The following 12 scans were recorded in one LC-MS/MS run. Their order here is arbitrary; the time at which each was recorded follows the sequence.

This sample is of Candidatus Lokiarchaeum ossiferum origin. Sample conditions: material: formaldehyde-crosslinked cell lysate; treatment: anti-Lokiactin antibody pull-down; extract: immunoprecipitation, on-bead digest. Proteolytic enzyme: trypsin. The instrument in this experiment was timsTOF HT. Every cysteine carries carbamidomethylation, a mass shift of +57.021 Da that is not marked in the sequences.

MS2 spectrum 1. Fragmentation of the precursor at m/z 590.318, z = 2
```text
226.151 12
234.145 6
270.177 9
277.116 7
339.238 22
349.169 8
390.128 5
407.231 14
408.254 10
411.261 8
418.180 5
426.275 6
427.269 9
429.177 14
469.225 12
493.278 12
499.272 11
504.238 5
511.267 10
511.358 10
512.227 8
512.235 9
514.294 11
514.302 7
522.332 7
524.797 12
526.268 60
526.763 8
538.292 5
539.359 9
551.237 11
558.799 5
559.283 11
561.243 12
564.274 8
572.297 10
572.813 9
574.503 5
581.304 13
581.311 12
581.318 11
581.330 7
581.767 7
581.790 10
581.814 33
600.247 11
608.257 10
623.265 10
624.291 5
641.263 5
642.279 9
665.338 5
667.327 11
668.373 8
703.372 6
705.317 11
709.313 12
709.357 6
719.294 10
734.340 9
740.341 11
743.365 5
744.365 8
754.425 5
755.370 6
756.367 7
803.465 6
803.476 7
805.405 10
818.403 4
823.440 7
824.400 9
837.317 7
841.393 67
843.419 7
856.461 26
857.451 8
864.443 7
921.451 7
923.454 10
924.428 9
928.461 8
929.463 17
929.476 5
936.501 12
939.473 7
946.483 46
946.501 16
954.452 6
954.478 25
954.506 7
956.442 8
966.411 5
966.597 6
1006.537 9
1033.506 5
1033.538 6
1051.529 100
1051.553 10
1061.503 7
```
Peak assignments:
b2 226.151
y2 234.145
b5++ 270.177
b3 339.238
y3 349.169
b7-H2O++ 407.231
b4-H2O 408.254
int(PISI) 411.261
b4 426.275
y8-NH3++ 469.225
a5 511.358
y4 512.235
b5-NH3 522.332
y9++ 526.268
b5 539.359
parent-H2O++ 581.311
y5-H2O 623.265
y7 841.393
b8-H2O 928.461
b8-NH3 929.463
b8 946.483
y8 954.478
b9 1033.506
y9 1051.529
Candidate peptides:
1. KPISIEYDSK - 0.99
Eluted at 25.7 min

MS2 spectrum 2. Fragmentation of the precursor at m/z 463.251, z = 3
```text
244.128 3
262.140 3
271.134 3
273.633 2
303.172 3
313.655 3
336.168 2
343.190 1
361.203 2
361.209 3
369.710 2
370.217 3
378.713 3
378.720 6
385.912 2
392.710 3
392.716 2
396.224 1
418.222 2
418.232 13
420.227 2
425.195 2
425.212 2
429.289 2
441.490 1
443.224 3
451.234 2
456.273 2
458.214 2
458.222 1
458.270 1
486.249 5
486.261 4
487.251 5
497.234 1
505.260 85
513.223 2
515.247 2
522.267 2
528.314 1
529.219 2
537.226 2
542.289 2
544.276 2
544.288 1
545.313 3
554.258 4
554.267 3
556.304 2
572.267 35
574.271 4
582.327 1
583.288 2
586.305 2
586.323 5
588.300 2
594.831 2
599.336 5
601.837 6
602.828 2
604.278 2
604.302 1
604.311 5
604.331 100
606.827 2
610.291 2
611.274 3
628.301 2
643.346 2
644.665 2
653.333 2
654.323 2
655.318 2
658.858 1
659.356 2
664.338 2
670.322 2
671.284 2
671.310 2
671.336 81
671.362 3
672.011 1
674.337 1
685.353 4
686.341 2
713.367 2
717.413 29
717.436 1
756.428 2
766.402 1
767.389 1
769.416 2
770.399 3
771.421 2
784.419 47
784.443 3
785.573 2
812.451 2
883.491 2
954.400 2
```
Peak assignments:
y2-H2O 244.128
y2 262.140
b6++ 336.168
y3 361.209
b7++ 392.716
y4 418.232
b4-H2O 425.212
b4 443.224
y5-H2O 487.251
y5 505.260
a5 544.276
b5-H2O 554.258
b5 572.267
y6-H2O 586.323
y11++ 601.837
y6 604.331
a6 643.346
b6-H2O 653.333
y12++ 658.858
y12++ 13C 659.356
b6 671.336
y7 717.413
a7 756.428
b7-H2O 766.402
b7-NH3 767.389
b7 784.419
b8 883.491
Candidate peptides:
1. ANKEEVIVSGVDK - 0.99
Eluted at 26.0 min

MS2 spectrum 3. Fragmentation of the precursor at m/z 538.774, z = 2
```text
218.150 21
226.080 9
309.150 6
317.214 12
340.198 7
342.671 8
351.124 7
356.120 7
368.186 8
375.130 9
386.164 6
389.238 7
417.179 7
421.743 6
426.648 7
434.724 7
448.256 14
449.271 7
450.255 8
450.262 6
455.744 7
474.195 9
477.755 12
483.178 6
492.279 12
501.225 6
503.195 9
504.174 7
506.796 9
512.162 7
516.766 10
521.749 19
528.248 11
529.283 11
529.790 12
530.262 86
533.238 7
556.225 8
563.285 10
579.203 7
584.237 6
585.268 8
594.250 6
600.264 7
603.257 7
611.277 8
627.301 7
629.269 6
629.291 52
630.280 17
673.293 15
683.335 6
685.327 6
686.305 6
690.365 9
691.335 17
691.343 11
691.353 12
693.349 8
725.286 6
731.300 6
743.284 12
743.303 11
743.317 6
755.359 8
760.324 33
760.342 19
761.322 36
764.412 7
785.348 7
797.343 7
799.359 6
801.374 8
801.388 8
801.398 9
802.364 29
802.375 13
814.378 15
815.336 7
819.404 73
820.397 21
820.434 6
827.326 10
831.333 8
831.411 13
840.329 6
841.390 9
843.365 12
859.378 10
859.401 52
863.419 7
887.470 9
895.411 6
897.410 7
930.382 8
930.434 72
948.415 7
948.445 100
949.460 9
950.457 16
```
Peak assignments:
y2 218.150
y3 317.214
int(QDM) 375.130
int(EQQ) 386.164
int(DMVA) 417.179
y4 448.256
int(QQDM) 503.195
parent-NH3++ 530.262
y5 563.285
b5-H2O 611.277
b5 629.291
y6 691.343
b6-NH3 743.303
b6 760.324
y7-H2O 801.388
y7-NH3 802.375
y7 819.404
b7-H2O 841.390
b7 859.401
b8 930.434
y8 948.445
Candidate peptides:
1. KEQQDMVAK - 0.99
Eluted at 12.3 min

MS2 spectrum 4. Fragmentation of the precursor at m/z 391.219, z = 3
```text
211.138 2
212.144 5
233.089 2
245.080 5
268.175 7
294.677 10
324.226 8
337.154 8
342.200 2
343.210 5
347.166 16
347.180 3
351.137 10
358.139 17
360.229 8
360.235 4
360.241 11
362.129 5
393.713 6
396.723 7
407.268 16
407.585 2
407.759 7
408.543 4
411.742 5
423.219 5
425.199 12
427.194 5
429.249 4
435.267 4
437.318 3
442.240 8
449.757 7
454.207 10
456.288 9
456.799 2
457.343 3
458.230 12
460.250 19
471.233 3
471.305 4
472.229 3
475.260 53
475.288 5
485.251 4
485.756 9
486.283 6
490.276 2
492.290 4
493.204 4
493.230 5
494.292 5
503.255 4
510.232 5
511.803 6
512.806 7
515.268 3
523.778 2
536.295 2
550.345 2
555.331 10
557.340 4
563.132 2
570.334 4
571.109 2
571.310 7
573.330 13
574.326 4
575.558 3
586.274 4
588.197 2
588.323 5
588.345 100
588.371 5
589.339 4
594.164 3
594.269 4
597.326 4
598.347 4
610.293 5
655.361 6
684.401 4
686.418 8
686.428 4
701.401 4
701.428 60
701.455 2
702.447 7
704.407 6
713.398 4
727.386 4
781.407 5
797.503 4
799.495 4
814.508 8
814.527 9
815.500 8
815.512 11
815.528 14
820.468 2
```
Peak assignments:
y5++ 294.677
int(PLI) 324.226
int(ILD) 342.200
y3-NH3 343.210
b3 358.139
y3 360.235
y7++ 407.759
int(LDGR) 442.240
y8++ 456.288
y4-NH3 458.230
b4 471.233
y4 475.260
y9-H2O++ 511.803
y5-H2O 570.334
y5-NH3 571.310
y5 588.345
y6-NH3 684.401
y6 701.428
y7 814.508
Candidate peptides:
1. MEPLILDGRK - 0.99
Eluted at 34.9 min

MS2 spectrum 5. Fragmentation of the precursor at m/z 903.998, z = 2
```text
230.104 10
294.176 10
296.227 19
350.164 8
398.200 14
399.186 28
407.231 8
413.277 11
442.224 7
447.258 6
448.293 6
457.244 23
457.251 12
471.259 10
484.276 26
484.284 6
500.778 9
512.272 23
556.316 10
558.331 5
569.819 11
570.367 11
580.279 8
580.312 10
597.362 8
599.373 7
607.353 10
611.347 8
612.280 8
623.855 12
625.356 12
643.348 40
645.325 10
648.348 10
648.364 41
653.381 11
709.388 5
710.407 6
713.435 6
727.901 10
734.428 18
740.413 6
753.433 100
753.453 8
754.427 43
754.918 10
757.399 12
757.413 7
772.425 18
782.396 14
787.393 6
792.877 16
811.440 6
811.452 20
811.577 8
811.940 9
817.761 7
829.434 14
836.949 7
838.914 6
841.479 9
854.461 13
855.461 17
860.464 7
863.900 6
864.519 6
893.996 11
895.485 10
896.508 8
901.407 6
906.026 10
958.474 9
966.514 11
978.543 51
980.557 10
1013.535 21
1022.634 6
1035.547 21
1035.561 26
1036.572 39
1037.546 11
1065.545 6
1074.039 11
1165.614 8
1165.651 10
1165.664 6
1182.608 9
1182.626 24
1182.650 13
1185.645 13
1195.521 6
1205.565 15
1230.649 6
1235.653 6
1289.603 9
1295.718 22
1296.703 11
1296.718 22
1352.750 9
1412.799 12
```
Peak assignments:
y2 294.176
b4 399.186
y3 457.244
a5 484.276
b5 512.272
y4 556.316
a6 597.362
b6-H2O 607.353
b6 625.356
y5 643.348
y11++ 648.364
y13++ 753.433
b7-H2O 754.427
b14++ 757.399
b7 772.425
b8-H2O 811.440
b8 829.434
y7 841.479
y15++ 854.461
parent-NH3++ 895.485
b9 966.514
y8 978.543
y9 1035.561
y10-NH3 1165.614
y10 1182.626
y11 1295.718
y11 13C 1296.718
Candidate peptides:
1. VSDPIIFGHVVSVYFK - 0.99
Eluted at 58.6 min

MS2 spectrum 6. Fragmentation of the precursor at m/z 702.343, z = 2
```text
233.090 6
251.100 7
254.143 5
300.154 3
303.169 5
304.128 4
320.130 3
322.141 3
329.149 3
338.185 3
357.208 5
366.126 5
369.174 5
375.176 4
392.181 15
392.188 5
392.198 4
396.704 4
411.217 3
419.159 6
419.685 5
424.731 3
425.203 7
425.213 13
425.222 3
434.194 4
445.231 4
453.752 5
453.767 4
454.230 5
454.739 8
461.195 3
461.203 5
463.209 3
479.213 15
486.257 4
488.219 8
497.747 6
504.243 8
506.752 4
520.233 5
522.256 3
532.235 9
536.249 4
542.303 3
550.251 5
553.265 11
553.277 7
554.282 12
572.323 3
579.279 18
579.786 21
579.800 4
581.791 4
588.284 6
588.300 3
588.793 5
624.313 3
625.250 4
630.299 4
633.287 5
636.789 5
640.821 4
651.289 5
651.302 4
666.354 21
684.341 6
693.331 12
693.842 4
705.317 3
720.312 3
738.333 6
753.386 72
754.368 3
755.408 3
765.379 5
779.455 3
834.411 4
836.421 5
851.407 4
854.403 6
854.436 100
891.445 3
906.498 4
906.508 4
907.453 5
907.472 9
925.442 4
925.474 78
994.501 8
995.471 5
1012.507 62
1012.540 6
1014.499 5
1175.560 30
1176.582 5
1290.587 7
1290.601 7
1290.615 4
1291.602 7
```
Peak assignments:
int(YS-H2O) 233.090
int(YS) 251.100
int(YSA-H2O) 304.128
int(YSA) 322.141
y2 338.185
int(DYS) 366.126
b3 392.181
y3 425.213
y8-H2O++ 454.230
b4-H2O 461.203
b4 479.213
y9-H2O++ 497.747
y9++ 506.752
a5 522.256
b5-H2O 532.235
y4-NH3 536.249
b5 550.251
y4 553.277
y10-H2O++ 579.279
y10-NH3++ 579.786
y10++ 588.284
b6-H2O 633.287
y11-H2O++ 636.789
b6 651.302
y5 666.354
parent-H2O++ 693.331
parent-NH3++ 693.842
b7-H2O 720.312
b7 738.333
y6 753.386
y7-H2O 836.421
b8 851.407
y7 854.436
y8-H2O 907.472
y8 925.474
y9-H2O 994.501
y9-NH3 995.471
y9 1012.507
y10 1175.560
y11 1290.601
y11 13C 1291.602
Candidate peptides:
1. LDYSATSIQSYR - 0.99
Eluted at 35.7 min

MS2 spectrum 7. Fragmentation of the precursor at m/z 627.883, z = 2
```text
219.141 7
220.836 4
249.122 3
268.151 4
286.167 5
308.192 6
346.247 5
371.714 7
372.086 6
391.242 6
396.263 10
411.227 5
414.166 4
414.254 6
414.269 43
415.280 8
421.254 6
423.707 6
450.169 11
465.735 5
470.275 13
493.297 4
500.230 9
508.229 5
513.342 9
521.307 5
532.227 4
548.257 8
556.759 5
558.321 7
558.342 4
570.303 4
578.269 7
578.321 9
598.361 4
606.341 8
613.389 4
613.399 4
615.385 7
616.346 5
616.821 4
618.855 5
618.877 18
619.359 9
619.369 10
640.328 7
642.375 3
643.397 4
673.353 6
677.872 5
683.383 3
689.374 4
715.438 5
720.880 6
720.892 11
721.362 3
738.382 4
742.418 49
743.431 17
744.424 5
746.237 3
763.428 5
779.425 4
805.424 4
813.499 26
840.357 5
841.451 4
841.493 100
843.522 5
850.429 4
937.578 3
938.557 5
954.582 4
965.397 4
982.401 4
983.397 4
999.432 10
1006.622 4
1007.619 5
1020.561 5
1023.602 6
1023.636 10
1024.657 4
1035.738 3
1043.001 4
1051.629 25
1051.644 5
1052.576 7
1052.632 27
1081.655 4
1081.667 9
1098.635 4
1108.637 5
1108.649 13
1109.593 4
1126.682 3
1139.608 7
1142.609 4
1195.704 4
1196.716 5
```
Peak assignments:
b6++ 371.714
y4 414.269
b7++ 421.254
y5 513.342
b5 613.389
parent-H2O++ 618.877
parent-NH3++ 619.369
y6 642.375
b6 742.418
a7 813.499
b7 841.493
b8 938.557
a9 1023.636
b9 1051.629
b9 13C 1052.632
y10 1098.635
b10 1108.649
Candidate peptides:
1. RPIFVEVPLGK - 0.99
Eluted at 43.6 min

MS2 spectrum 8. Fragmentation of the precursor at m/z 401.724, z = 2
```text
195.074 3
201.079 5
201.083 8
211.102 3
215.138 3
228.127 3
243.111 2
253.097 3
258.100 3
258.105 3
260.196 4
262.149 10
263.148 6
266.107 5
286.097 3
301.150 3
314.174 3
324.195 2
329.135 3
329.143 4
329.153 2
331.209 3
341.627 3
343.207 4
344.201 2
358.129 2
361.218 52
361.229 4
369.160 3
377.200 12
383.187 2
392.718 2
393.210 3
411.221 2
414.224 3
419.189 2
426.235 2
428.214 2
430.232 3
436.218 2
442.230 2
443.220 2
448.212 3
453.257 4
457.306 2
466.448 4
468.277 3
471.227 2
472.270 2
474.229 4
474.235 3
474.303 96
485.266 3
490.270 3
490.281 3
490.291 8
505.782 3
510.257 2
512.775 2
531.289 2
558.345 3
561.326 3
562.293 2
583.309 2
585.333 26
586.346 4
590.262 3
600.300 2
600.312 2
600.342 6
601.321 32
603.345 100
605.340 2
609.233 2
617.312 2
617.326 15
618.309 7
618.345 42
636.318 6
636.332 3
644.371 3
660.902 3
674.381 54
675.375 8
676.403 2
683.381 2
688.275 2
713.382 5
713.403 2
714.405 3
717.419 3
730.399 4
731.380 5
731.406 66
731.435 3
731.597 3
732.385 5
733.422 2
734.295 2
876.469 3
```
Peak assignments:
y2 262.149
a4 301.150
b4 329.143
y3-H2O 343.207
y3 361.218
parent-H2O++ 392.718
parent-NH3++ 393.210
b5 442.230
y4 474.303
y5-H2O 585.333
y5 603.345
y6 674.381
y7 731.406
Candidate peptides:
1. AGAEIVSR - 0.99
Eluted at 19.0 min

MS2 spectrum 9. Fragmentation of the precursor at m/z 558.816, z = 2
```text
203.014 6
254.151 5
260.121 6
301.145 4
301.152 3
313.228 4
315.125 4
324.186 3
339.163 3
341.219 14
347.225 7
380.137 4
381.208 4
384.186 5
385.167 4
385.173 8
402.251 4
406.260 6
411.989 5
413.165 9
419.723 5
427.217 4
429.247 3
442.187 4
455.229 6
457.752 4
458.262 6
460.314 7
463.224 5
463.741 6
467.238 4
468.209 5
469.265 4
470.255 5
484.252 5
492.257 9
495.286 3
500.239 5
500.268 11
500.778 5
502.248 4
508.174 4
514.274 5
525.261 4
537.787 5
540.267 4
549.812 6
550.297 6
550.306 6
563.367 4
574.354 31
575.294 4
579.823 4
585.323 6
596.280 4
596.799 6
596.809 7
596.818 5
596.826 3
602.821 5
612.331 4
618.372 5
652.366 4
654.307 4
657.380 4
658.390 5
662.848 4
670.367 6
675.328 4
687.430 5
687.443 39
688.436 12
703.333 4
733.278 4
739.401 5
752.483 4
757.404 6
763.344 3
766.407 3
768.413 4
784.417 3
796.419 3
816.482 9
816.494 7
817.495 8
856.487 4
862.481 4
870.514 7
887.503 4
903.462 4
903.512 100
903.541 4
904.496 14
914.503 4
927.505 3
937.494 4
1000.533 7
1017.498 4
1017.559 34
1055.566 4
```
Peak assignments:
b3 301.152
int(INL) 341.219
y3 347.225
b4-NH3 413.165
y4 460.314
y9-NH3++ 500.778
b5-H2O 525.261
parent-H2O++ 549.812
parent-NH3++ 550.306
y5 574.354
y6 687.443
y7 816.482
y8 903.512
y9-NH3 1000.533
y9 1017.559
Candidate peptides:
1. VNSEINLISK - 0.99
Eluted at 34.9 min

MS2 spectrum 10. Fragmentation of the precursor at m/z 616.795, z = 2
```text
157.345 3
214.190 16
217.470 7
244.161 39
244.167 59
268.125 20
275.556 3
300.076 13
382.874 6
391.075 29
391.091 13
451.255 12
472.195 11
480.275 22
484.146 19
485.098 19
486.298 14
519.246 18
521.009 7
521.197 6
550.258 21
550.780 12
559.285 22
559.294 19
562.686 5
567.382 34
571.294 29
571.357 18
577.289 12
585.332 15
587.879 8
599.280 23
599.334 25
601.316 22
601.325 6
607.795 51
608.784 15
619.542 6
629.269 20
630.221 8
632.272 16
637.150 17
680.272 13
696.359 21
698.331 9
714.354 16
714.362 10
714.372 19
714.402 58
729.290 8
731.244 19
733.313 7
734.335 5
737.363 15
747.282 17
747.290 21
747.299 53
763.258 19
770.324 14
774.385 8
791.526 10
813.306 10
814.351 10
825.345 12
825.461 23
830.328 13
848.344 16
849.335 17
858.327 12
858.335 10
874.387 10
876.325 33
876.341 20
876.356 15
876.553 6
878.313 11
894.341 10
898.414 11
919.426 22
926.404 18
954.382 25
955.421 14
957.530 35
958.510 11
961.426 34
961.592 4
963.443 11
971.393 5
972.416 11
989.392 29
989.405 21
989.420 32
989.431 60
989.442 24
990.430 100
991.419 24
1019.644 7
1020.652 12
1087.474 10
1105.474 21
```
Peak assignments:
y2 244.167
b3 391.091
y4 486.298
y9++ 559.285
y5 601.316
parent-H2O++ 607.795
b5 632.272
y6 714.402
b6-H2O 729.290
b6 747.299
y7-NH3 825.461
a7 848.344
b7-H2O 858.327
b7 876.341
y8 957.530
a8 961.426
b8-NH3 972.416
b8 989.420
Candidate peptides:
1. DCDKLDEIPK - 0.99
Eluted at 28.5 min

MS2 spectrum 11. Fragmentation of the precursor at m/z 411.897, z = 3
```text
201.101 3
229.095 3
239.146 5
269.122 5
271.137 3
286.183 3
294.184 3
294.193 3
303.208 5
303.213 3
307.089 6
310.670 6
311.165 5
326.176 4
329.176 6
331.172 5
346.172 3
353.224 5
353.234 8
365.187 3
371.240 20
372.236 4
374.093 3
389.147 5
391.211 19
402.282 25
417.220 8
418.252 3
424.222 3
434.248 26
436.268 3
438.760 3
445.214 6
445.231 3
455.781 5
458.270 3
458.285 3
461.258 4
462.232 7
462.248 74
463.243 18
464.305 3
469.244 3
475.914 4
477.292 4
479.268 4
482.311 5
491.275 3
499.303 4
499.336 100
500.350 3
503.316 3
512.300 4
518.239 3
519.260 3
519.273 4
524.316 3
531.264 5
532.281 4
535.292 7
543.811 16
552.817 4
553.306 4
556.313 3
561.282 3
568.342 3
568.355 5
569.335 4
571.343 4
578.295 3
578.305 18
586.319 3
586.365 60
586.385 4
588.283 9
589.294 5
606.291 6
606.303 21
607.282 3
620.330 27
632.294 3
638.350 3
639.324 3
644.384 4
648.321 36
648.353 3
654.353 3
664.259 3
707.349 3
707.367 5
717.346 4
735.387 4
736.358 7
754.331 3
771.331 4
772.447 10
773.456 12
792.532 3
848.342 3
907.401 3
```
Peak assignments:
y2-NH3 286.183
y2 303.213
b3 391.211
y3 402.282
b4-NH3 445.214
b4 462.248
y4-NH3 482.311
y4 499.336
b9-H2O++ 535.292
y5-H2O 568.355
y5-NH3 569.335
y5 586.365
a5 620.330
b5 648.321
b6-H2O 717.346
y6 772.447
Candidate peptides:
1. RSFAWSPVRK - 0.99
Eluted at 28.1 min

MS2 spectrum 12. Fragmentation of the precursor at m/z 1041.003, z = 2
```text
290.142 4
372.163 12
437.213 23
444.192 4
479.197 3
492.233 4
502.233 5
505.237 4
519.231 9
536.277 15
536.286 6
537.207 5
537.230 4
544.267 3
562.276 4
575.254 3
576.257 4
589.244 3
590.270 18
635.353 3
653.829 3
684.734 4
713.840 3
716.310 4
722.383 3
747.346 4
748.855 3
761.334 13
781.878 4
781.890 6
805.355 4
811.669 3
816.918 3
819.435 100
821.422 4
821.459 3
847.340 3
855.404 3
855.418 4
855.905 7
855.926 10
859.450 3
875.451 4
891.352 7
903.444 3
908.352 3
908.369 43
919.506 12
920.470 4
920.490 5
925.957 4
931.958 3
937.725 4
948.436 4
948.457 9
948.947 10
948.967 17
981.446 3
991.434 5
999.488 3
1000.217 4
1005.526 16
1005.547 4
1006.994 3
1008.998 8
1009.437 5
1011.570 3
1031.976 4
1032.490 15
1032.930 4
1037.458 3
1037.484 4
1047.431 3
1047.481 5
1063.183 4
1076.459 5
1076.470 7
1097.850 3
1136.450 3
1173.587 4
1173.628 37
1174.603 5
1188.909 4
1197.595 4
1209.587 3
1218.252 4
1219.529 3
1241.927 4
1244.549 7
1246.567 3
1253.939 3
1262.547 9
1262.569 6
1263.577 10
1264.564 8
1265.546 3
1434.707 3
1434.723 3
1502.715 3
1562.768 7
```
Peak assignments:
y2 290.142
b3 372.163
y3 437.213
b4 519.231
y4 536.286
a5 562.276
b5 590.270
y5 635.353
y6 722.383
b7 761.334
y15++ 781.890
y7 819.435
y16++ 855.418
b8-NH3 891.352
b8 908.369
y17++ 948.457
y17++ 13C 948.967
y9 1005.526
parent-CH4SO++ 1008.998
parent-H2O++ 1031.976
parent-NH3++ 1032.490
b10 1076.459
y11 1173.628
b12-H2O 1244.549
b12 1262.569
y13 1434.707
y15 1562.768
Candidate peptides:
1. NAWFAGNM[+15.9949]PASVPSVVFDR - 0.99
Eluted at 55.3 min